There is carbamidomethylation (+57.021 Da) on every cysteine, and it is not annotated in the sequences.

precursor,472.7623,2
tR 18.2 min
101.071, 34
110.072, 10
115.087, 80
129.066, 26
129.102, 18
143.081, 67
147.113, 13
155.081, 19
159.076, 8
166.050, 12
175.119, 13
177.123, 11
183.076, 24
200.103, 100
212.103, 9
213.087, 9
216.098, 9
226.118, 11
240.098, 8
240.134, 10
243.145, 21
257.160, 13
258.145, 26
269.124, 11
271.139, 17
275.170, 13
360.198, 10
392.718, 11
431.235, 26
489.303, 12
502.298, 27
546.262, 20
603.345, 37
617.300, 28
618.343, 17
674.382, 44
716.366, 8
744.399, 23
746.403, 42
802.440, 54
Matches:
1. AAGAATGGIQK 0.99
Modifications: none
Calculated mass: 943.5087 Da
Bonds covered: 7 of 10
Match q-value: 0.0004
Protein's organism: Brugia malayi
Observed mass: 943.510 Da
Order not fixed by the main ion series: G7-I9
Identified fragments:
Q immonium 101.07
a2 115.09
int AG 129.07
y1-18 129.10
b2 143.08
y1 147.11
int TG 159.08
b3 200.10
int TGG 216.10
a4 243.15
y2-18 257.16
y2-17 258.15
b4 271.14
y2 275.17
y9-18^2 392.72
y5 502.30
y6 603.35
y7 674.38
y9 802.44
Likely interfering peptide: ETVADAGQR, charge 2, m/z 473.73; its peaks: y1 175.12, y3 360.20, y4 431.24, y5 546.26, y6 617.30, y7 716.37

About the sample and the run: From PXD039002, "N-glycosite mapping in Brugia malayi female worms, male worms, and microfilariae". Source species: Brugia malayi. Experimental condition: material: whole worms; time: adult female; treatment: PNGase F deglycosylation in 18O water; extract: total tryptic peptides (no enrichment). Protease used: trypsin. Recorded with HCD fragmentation (instrument: Q Exactive).